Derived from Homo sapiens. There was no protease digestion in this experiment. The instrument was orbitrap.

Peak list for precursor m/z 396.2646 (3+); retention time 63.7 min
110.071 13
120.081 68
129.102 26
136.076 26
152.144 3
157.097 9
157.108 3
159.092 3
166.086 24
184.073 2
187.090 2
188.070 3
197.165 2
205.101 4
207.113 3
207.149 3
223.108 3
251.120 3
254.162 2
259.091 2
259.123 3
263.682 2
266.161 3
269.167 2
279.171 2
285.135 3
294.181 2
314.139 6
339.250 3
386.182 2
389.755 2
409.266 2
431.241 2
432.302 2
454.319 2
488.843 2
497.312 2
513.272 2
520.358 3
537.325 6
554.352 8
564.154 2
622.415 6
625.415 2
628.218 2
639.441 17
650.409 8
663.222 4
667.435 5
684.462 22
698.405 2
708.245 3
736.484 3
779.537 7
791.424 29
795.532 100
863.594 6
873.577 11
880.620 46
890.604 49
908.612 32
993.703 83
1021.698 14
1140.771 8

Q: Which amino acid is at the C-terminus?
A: F, that is, phenylalanine.

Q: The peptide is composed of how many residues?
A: 9 amino acid residues.

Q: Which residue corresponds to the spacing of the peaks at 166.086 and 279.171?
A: A gap of 113.085 fits leucine or isoleucine (L/I), residue mass 113.084.

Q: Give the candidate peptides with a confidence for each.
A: RRIQIKLLF
Match probability: 0.99

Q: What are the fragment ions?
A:
y1: 166.09
y2: 279.17
b2++: 157.11
b4: 554.35
b5: 667.44
b6: 795.53
b7: 908.61
b8: 1021.70
b3-NH3: 409.27
b4-NH3: 537.33
b4-NH3++: 269.17
b5-NH3: 650.41
b6-NH3++: 389.76
b7-H2O: 890.60
a5: 639.44
a7: 880.62
a8: 993.70
imm F: 120.08